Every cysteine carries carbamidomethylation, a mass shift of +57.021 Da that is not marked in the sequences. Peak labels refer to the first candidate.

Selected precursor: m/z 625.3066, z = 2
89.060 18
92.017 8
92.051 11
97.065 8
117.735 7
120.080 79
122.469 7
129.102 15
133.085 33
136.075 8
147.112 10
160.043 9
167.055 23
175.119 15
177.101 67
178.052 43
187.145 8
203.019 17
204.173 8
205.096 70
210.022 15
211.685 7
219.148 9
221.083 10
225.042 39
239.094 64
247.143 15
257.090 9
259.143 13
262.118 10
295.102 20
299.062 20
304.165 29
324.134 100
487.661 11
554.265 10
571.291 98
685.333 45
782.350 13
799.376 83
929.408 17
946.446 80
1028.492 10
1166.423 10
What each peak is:
120.080: immonium F
175.119: y1
177.101: a2
205.096: b2
219.148: int(FV-CO)
247.143: int(FV)
262.118: int(FN)
304.165: b3
554.265: y5-NH3
571.291: y5
685.333: y6
782.350: y7-NH3
799.376: y7
946.446: y8
1028.492: y9-NH3
Call: GFVFNNPNANR
Probability: 0.99
Alternatives: none close
Modifications: none; Formula: C55H80N18O16; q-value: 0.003

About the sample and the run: The sample: organism: bacterioplankton community (unclassified bacteria); material: seawater, 0.2-3 µm filter fraction (free-living bacteria); setting: coastal North Sea, 1 m depth, spring phytoplankton bloom; time: sampling day 7; time of day: 9 pm (late); fraction: gel slice 20. Protease used: trypsin. Which instrument and fragmentation? Q Exactive and HCD.